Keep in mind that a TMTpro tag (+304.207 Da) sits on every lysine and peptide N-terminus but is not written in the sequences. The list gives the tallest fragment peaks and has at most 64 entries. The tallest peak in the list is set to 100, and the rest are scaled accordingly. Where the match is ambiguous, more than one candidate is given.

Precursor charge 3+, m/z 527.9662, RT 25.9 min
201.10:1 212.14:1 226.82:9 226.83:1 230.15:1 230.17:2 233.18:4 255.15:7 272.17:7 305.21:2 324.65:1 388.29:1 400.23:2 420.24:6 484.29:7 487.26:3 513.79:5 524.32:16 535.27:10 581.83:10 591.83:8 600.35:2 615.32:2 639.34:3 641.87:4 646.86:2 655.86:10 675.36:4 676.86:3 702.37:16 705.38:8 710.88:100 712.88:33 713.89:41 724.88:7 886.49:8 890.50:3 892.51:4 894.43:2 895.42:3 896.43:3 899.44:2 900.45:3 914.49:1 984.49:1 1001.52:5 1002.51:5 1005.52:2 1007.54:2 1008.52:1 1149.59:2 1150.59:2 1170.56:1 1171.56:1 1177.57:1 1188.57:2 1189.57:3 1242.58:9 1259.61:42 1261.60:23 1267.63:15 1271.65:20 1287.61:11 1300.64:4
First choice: DDKQSQPR (almost certain)
Modifications: only the fixed ones; Calculated mass: 1580.8768 Da; Precursor error: +0.0 ppm; Backbone bonds with an ion: 6 of 7; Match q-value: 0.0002; Observed mass: 1580.877 Da
Fragment matches: 524.32 = y6 2+, 581.83 = y7 2+, 535.27 = b2, 655.86 = b6 2+, 591.83 = b5 2+, 272.17 = y2, 255.15 = y2-NH3, 484.29 = b3 2+, 420.24 = b1, 487.26 = y4, 646.86 = b6-H2O 2+, 615.32 = y5, 400.23 = y3, 305.21 = cleaved tag

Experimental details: Proteins were digested with trypsin. The instrument was Orbitrap Fusion Lumos.